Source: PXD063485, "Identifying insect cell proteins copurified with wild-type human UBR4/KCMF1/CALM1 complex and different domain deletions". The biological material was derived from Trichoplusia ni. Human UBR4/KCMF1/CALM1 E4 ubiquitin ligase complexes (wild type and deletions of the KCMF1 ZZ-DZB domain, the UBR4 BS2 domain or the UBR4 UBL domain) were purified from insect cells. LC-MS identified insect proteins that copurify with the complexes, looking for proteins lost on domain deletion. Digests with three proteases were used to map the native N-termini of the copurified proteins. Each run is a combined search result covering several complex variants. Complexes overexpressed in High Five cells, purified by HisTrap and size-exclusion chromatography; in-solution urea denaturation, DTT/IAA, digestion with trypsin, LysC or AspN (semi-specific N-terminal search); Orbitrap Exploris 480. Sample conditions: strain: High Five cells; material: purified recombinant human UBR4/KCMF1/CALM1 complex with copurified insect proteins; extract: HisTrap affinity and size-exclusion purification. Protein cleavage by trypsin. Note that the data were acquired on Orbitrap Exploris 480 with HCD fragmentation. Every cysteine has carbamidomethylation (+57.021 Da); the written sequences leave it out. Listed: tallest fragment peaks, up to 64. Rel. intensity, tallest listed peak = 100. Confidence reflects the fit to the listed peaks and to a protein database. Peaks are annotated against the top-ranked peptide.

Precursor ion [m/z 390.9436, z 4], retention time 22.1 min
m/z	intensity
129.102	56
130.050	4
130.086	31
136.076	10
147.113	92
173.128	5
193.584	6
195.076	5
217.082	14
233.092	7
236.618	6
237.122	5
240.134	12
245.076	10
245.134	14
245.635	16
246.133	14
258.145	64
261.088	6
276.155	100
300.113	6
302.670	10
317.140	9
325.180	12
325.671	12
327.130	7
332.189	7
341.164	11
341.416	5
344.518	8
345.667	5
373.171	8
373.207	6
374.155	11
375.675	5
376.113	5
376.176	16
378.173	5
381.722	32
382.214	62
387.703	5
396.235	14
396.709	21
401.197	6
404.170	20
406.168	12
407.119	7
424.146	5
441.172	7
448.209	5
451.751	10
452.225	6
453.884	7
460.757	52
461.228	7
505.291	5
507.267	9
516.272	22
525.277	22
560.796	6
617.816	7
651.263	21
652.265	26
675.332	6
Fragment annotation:
m/z 147.11: y(1) +K
m/z 396.24: y(6)²⁺
m/z 460.76: y(7)²⁺ +E
m/z 525.28: y(8)²⁺ +E
m/z 560.80: y(9)²⁺ +A
m/z 617.82: y(10)²⁺ +N
m/z 675.33: y(11)²⁺ +D
m/z 327.13: b(3) +NPD
m/z 441.17: b(4) +N
m/z 129.10: y(1)-H2O
m/z 130.09: y(1)-NH3
m/z 451.75: y(7)-H2O²⁺
m/z 516.27: y(8)-H2O²⁺
m/z 195.08: b(2)-NH3
m/z 424.15: b(4)-NH3
Shortlist:
1) NPDNAEEANRRFK, probability 0.99
Precursor mass error: +0.8 ppm | Bonds covered: 7 of 12 | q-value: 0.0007 | Taxon: Trichoplusia ni | Residues whose order the peaks leave open: N1-P2, A8-F12